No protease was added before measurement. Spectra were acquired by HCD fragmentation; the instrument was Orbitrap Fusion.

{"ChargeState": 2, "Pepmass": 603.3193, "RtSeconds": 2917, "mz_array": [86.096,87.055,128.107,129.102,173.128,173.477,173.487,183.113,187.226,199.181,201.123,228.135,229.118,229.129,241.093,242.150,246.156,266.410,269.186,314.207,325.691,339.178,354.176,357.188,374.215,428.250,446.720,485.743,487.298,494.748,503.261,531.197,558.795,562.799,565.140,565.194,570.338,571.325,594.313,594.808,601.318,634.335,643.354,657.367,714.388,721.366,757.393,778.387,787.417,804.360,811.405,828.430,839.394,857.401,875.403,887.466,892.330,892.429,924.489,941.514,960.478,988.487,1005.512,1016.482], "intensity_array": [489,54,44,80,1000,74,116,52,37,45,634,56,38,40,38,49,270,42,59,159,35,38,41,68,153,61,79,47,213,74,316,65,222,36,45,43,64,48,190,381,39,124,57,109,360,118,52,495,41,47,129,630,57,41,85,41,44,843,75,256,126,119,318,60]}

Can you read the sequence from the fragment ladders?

Since the precursor at m/z 603.3193 has charge 2+, its neutral mass is 1204.624 Da.

y series, C-terminal end first, starting from the mass of water plus a proton (19.018):
y2 246.156: +227.138 = a gap (could be A + R, or L/I + N, or Q + V, in either order)
y3 374.215: +128.059 = Q
y4 487.298: +113.083 = L/I
y5 634.335: +147.037 = M(+15.99)
y6 721.366: +87.031 = S
y7 778.387: +57.021 = G
y8 892.429: +114.042 = N
y9 1005.512: +113.083 = L/I
From the final y ion to the whole peptide (MH+): 200.12 = a gap (could be L/I + S, or T + V, in either order)

b ions read from the N-terminal end; the starting point is a proton (1.007):
b2 201.123: +200.116 = a gap (could be L/I + S, or T + V, in either order)
b3 314.207: +113.084 = L/I
b4 428.250: +114.043 = N
b? 960.478: +532.228 = an unread stretch
From the last b ion to the whole peptide (MH+ - H2O): 227.14 = a gap (could be A + R, or L/I + N, or Q + V, in either order)

Sequence with mass gaps: <gap 200.116>LNGSM[Oxidation]LQ<gap 227.138>. Leu and Ile weigh the same, so both are written L.

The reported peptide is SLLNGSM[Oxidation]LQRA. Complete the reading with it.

200.116 = SL (calculated 200.116)
227.138 = RA (calculated 227.138)
Its calculated mass is 1204.623 Da, and the precursor gives 1204.624.

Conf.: 99%
Ion assignments: L/I immonium (86.096); N immonium (87.055); a2 (173.128); b2-H2O (183.113); b2 (201.123); internal LN (228.135); y2-NH3 (229.129); internal LQ (242.150); y2 (246.156); b3 (314.207); y3-NH3 (357.188); y3 (374.215); b4 (428.250); y8²⁺ (446.720); y4 (487.298); y9-NH3²⁺ (494.748); y9²⁺ (503.261); b10²⁺ (558.795); y5-CH4SO (570.338); precursor-H2O²⁺ (594.313); precursor-NH3²⁺ (594.808); y5 (634.335); y6-CH4SO (657.367); y7-CH4SO (714.388); y6 (721.366); y7 (778.387); y8-CH4SO (828.430); y8-NH3 (875.403); y8 (892.429); y9-CH4SO (941.514); b9 (960.478); y9-NH3 (988.487); y9 (1005.512)